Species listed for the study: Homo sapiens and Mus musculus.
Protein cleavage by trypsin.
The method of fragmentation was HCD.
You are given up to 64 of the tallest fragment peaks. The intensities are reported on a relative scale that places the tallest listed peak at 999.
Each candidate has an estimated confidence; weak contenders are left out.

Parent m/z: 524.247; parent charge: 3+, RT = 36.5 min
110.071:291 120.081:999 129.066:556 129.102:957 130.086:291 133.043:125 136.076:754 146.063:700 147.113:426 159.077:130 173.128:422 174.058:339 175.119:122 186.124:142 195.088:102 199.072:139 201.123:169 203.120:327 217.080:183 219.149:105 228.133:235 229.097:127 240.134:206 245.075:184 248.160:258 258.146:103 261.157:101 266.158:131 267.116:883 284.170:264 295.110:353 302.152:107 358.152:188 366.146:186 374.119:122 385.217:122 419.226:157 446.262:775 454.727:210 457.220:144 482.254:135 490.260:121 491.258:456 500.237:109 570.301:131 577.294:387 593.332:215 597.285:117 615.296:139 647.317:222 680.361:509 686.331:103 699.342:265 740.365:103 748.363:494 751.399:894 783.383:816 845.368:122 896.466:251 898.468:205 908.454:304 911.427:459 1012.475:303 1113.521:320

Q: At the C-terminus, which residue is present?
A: Lysine (K)

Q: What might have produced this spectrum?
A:
1. [Acetyl]-MDEEKLPC[Carbamidomethyl]ELHK (very high)

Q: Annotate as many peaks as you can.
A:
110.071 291 immonium H
120.081 999 ?
129.066 556 ?
129.102 957 y1-H2O
130.086 291 y1-NH3
133.043 125 immonium C(cam)
136.076 754 ?
146.063 700 a1
147.113 426 y1
159.077 130 ?
173.128 422 ?
174.058 339 b1
175.119 122 ?
186.124 142 ?
195.088 102 ?
199.072 139 ?
201.123 169 ?
203.120 327 ?
217.080 183 ?
219.149 105 ?
228.133 235 ?
229.097 127 ?
240.134 206 ?
245.075 184 ?
248.160 258 ?
258.146 103 ?
261.157 101 ?
266.158 131 ?
267.116 883 ?
284.170 264 y2
295.110 353 ?
302.152 107 ?
358.152 188 ?
366.146 186 ?
374.119 122 internal DEE
385.217 122 ?
419.226 157 ?
446.262 775 ?
454.727 210 ?
457.220 144 ?
482.254 135 ?
490.260 121 ?
491.258 456 ?
500.237 109 ?
570.301 131 ?
577.294 387 ?
593.332 215 ?
597.285 117 ?
615.296 139 ?
647.317 222 ?
680.361 509 ?
686.331 103 y5
699.342 265 y11++
740.365 103 ?
748.363 494 ?
751.399 894 ?
783.383 816 y6
845.368 122 ?
896.466 251 y7
898.468 205 ?
908.454 304 ?
911.427 459 ?
1012.475 303 ?
1113.521 320 ?
Likely also present: M[Oxidation]FASFPTTK, charge 2, m/z 523.25; its peaks: y2 248.160, b2 295.110, b3 366.146, y4 446.262, y5 593.332, y6 680.361, y7 751.399, y8 898.468